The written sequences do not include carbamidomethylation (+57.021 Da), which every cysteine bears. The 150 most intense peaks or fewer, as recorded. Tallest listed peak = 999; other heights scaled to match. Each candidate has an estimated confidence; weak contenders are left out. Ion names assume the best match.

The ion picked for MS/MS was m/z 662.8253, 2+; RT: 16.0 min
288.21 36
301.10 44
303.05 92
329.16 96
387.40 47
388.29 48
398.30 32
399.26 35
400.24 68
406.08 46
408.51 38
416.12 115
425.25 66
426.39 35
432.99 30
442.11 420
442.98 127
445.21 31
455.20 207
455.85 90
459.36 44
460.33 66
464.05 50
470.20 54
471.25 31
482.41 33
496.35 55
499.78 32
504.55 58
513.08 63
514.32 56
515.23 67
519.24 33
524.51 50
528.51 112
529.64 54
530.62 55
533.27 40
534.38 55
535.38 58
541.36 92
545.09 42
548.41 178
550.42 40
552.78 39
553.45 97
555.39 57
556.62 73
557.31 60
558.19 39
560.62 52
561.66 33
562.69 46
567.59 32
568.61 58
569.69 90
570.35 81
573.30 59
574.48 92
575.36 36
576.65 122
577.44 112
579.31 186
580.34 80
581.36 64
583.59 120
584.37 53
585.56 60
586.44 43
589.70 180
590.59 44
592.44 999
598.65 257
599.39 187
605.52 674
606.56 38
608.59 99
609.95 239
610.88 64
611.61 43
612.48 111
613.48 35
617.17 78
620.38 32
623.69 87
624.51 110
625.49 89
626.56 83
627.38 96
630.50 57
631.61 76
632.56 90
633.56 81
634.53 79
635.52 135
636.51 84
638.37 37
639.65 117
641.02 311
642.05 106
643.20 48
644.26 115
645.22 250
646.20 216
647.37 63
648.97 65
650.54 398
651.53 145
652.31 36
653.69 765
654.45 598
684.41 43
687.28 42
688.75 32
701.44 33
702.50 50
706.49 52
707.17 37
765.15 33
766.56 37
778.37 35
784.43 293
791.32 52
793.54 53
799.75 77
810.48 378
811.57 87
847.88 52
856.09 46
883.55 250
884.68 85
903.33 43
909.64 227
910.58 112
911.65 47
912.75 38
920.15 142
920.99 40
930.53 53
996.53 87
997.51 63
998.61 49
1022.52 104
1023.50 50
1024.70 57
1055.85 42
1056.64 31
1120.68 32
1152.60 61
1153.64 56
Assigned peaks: -
What it could be: no peptide assigned
Measured neutral mass: 1323.636 Da

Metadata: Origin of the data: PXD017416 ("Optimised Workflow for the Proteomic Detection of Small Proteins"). Sample species: Bacillus subtilis subsp. subtilis str. 168. Conditions of this sample: strain: 168 trp+; material: cells (intracellular proteins); extract: Lys-C digest; method: LTQ Orbitrap Elite, CID. The fragmentation method was CID. Low-resolution MS/MS; allow 0.5 m/z on fragment masses.